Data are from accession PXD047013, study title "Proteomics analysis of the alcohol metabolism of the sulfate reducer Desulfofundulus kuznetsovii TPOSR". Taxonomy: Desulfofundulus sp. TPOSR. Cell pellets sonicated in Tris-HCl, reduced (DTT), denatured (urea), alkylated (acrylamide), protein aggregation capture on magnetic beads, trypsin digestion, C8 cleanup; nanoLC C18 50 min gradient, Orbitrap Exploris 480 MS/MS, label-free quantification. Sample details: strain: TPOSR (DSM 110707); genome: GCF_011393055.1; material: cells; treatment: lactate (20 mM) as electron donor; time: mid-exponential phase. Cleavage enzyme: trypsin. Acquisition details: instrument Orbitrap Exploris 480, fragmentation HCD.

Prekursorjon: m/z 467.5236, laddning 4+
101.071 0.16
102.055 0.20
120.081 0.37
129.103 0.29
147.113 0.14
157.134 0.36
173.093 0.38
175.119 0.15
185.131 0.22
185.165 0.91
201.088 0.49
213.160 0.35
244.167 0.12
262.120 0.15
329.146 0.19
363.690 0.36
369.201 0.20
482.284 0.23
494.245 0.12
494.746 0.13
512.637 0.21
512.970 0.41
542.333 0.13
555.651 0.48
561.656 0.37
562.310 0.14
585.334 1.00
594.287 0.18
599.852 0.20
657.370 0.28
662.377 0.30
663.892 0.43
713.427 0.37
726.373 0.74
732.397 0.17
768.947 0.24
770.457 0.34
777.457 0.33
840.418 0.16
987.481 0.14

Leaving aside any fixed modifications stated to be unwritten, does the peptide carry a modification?
No.

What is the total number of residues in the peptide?
It contains 16 residues.

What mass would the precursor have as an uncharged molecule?
It is 1866.065 Da, since (m/z − 1.00728) × 4 gives that value.

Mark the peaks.
101.071 Q immonium, 102.055 E immonium, 129.103 y1-H2O, 147.113 y1, 157.134 a2, 185.131 b2, 244.167 y2, 329.146 internal AEQ, 542.333 y9++, 561.656 y14+++, 585.334 y15+++, 599.852 y10++, 657.370 y5, 663.892 y11++, 713.427 y12++, 768.947 y13-NH3++, 770.457 y6, 777.457 y13++

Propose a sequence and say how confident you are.
LAEQVKDLSIIERQPK
Probability correct: 0.99
Lower-ranked matches: nothing close
Probably co-isolated: VLAEFNPM(ox)LGHR/3 at m/z 467.25, with 175.119 y1, 213.160 b2, 369.201 y3, 482.284 y4, 726.373 y6, 840.418 y7